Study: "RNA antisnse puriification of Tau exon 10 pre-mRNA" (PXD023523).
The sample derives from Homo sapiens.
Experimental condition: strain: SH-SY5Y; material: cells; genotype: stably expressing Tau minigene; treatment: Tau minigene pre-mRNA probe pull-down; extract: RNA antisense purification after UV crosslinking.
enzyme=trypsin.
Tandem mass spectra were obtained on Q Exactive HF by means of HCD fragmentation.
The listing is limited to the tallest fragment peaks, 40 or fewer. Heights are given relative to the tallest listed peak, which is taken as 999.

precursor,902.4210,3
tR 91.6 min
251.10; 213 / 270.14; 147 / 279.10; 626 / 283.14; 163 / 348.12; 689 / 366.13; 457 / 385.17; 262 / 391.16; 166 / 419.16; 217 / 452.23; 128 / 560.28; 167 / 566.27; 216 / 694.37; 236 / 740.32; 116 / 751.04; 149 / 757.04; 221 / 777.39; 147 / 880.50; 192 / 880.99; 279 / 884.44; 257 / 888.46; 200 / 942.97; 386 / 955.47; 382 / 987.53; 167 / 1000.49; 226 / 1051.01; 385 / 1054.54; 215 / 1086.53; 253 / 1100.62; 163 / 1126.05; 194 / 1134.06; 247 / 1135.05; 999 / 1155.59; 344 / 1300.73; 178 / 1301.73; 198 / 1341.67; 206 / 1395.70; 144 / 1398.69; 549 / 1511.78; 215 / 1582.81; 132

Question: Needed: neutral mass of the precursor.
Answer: 2704.241 Da, i.e. (m/z − 1.00728) × 3.

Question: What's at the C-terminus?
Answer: Arginine, R.

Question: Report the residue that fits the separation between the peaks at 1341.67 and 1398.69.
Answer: The distance between the peaks is 57.02, which fits the residue mass of glycine (G), 57.02.

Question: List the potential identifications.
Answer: YDSAPATDGSGTALGWTVAW[Trp->Kynurenin]KNNYR
Assignment confidence: high

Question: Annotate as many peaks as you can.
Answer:
- 452.23: y3
- 566.27: y4
- 694.37: y5
- 884.44: y6
- 955.47: y7
- 1054.54: y8
- 1155.59: y9
- 1341.67: y10
- 1398.69: y11
- 1511.78: y12
- 1582.81: y13
- 942.97: y17++
- 1000.49: y18++
- 1051.01: y19++
- 1086.53: y20++
- 1135.05: y21++
- 279.10: b2
- 366.13: b3
- 1126.05: y21-H2O++
- 348.12: b3-H2O
- 419.16: b4-H2O
- 251.10: a2
- 270.14: int. PAT
- 385.17: int. PATD

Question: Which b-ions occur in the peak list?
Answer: b2 and b3.

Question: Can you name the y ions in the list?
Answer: y3, y4, y5, y6, y7, y8, y9, y10, y11, y12, y13, y17, y18, y19, y20 and y21.

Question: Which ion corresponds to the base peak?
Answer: m/z: 1135.05 | Ion: y21++ | Description: the last 21 residues (PATDGSGTALGWTVAWKNNYR), charge 2+

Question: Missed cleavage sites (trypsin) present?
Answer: Cleavage did not occur after K21; the total is 1.